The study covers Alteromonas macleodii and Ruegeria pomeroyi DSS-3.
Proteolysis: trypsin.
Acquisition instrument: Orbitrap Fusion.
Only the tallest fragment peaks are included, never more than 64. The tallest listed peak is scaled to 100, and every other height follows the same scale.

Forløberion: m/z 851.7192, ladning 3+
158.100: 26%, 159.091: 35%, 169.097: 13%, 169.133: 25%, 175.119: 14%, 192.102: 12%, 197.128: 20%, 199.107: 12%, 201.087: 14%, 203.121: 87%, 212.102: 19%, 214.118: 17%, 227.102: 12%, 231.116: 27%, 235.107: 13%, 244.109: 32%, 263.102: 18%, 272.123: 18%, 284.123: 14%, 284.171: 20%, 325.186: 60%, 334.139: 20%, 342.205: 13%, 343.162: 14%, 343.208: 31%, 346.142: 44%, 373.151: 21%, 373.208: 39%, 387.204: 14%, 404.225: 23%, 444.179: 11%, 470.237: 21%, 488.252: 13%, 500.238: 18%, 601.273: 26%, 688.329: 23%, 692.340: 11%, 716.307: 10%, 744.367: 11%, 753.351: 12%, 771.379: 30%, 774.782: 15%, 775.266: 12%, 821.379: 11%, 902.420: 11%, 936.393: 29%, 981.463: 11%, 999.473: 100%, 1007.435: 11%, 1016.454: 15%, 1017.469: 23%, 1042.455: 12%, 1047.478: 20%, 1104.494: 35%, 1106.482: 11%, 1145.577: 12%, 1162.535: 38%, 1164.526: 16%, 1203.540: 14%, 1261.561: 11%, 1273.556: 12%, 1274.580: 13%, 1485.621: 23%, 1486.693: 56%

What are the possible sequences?
MVDFAGWEMPVQYPMGIMGEHK, 99%

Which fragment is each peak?
ion	m/z
y2 +HK	284.17
y4 +GE	470.24
y5 +M	601.27
y7 +GI	771.38
y8 +M	902.42
y9 +P	999.47
y9++	500.24
y10 +Y	1162.54
y19++	1104.49
b2 +MV	231.12
b3 +D	346.14
b8	936.39
y9-H2O	981.46
y11-NH3	1273.56
a2	203.12
internal-PV-CO	169.13
internal-PV	197.13
internal-DF-CO	235.11
internal-GW	244.11
internal-DF	263.10
internal-PVQ	325.19
internal-DFA	334.14
internal-GWE	373.15
internal-PVQY	488.25
immonium W	159.09

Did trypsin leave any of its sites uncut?
There are none.

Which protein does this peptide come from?
aminomethyltransferase (gcvT, Q5LLH0, Ruegeria pomeroyi), residues 21 to 42.

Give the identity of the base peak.
m/z 999.473 is assigned as y9, that is, the last 9 residues (PMGIMGEHK), charge 1+.